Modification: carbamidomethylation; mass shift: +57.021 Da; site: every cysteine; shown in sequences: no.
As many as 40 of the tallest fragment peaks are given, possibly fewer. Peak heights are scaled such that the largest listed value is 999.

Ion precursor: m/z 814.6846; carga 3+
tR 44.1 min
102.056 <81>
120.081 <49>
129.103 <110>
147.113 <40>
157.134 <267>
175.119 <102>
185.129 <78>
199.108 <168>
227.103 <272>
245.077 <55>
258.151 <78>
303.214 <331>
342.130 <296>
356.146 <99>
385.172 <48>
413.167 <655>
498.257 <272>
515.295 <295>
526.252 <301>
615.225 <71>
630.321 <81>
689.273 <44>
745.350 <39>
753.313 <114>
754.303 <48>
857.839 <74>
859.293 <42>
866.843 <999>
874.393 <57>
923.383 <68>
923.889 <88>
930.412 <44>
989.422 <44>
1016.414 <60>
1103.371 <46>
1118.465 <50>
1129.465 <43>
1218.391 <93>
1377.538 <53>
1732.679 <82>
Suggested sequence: AIPEDAIPEESGDEDEDDPDKR, 0.99
Modified residues: none; Formula: C99H152N26O46; Precursor mass error: -1.4 ppm; Bonds covered: 14 of 21; Organism: Homo sapiens
Interpreted peaks:
102.056 <81> [imm(E)]
120.081 <49> [?]
129.103 <110> [?]
147.113 <40> [?]
157.134 <267> [a2]
175.119 <102> [y1]
185.129 <78> [b2]
199.108 <168> [int. PE-CO]
227.103 <272> [int. PE]
245.077 <55> [int. ED]
258.151 <78> [y4²⁺]
303.214 <331> [y2]
342.130 <296> [int. PED]
356.146 <99> [int. PEE]
385.172 <48> [?]
413.167 <655> [int. PEDA]
498.257 <272> [a5]
515.295 <295> [y4]
526.252 <301> [b5]
615.225 <71> [int. PEESGD]
630.321 <81> [y5]
689.273 <44> [y12²⁺]
745.350 <39> [y6]
753.313 <114> [y20³⁺]
754.303 <48> [?]
857.839 <74> [y15-H2O²⁺]
859.293 <42> [?]
866.843 <999> [y15²⁺]
874.393 <57> [y7]
923.383 <68> [y16²⁺]
923.889 <88> [y16²⁺ 13C]
930.412 <44> [?]
989.422 <44> [y8]
1016.414 <60> [y18²⁺]
1103.371 <46> [?]
1118.465 <50> [y9]
1129.465 <43> [y20²⁺]
1218.391 <93> [?]
1377.538 <53> [y12]
1732.679 <82> [y15]

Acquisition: Material from Homo sapiens was analysed. The method of fragmentation was HCD.